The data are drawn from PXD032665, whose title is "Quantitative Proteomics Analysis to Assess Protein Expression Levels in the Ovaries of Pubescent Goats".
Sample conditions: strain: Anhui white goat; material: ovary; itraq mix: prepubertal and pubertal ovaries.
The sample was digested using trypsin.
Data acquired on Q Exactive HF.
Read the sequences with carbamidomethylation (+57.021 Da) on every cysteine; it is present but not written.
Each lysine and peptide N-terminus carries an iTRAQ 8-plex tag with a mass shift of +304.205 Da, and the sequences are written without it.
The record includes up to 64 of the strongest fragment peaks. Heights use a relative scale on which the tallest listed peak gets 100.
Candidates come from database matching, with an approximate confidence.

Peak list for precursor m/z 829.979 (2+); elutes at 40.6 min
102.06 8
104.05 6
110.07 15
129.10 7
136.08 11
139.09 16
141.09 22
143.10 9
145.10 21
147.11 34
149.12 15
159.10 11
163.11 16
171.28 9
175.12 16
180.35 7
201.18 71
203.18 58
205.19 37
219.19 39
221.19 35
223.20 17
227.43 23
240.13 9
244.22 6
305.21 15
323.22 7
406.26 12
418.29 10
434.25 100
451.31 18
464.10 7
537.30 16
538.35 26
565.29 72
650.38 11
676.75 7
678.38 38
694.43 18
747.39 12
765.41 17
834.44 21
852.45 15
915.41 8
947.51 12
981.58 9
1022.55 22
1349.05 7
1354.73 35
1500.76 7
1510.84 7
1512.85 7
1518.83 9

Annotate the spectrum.
451.31 = y1+, 538.35 = y2+, 694.43 = y4+, 981.58 = y7+, 434.25 = b1+, 565.29 = b2+, 678.38 = b3+, 765.41 = b4+, 852.45 = b5+, 1022.55 = b7+, 747.39 = b4-H2O+, 834.44 = b5-H2O+, 947.51 = b6-H2O+, 406.26 = a1+, 537.30 = a2+, 650.38 = a3+, 102.06 = imm. E, 104.05 = imm. M, 305.21 = whole tag

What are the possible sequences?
{"EMISSLGVSK": "99%"}